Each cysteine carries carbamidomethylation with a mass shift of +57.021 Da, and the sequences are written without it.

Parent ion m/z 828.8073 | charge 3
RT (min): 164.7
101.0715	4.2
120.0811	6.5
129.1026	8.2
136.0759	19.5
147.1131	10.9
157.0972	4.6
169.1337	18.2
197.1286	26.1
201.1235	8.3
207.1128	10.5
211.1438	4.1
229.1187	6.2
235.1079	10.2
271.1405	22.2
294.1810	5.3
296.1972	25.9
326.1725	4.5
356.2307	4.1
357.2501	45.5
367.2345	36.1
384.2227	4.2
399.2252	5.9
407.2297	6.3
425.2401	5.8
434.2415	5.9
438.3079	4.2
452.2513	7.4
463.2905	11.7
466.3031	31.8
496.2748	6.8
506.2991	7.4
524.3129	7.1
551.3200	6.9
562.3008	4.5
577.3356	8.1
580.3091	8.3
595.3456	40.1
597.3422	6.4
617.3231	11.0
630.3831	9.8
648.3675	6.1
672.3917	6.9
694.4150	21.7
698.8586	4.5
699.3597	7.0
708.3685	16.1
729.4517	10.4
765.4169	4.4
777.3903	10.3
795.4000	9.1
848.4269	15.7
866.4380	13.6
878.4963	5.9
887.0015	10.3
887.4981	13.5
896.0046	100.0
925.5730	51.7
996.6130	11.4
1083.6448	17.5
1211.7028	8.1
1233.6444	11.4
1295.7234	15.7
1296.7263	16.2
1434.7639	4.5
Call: EVPVVAVPPVGTQQSAPVVSSVPIK
How sure: 99%
PTMs: none; Elemental formula: C113H190N28O34; Matched intensity: 69%; Cleavages seen: 14 of 24; Order taken from the database: E1-V2, P8-Q13, P17-V18, S20-V22, P23-I24
Annotation:
m/z 101.0715: imm Q
m/z 129.1026: y1-H2O
m/z 147.1131: y1
m/z 157.0972: int VG
m/z 169.1337: int VP-CO
m/z 197.1286: int VP
m/z 201.1235: a2
m/z 211.1438: int PI
m/z 229.1187: b2
m/z 294.1810: int VPP
m/z 296.1972: int VPV
m/z 326.1725: b3
m/z 357.2501: y3
m/z 367.2345: int PVVA
m/z 407.2297: b4-H2O
m/z 425.2401: b4
m/z 438.3079: y4-H2O
m/z 452.2513: int PPVGT
m/z 463.2905: y9++
m/z 466.3031: int PVVAV
m/z 506.2991: b5-H2O
m/z 524.3129: b5
m/z 577.3356: b6-H2O
m/z 580.3091: int PPVGTQ
m/z 595.3456: b6
m/z 630.3831: y6
m/z 694.4150: b7
m/z 729.4517: y7
m/z 887.0015: y18-H2O++
m/z 887.4981: y18-NH3++
m/z 896.0046: y18++
m/z 925.5730: y9
m/z 996.6130: y10
m/z 1083.6448: y11
m/z 1211.7028: y12

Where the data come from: The sample: organism: Gallus gallus; fraction: high-pH fraction 7. Protease for the digest: trypsin. Fragmentation was carried out by HCD, with Q Exactive as the instrument.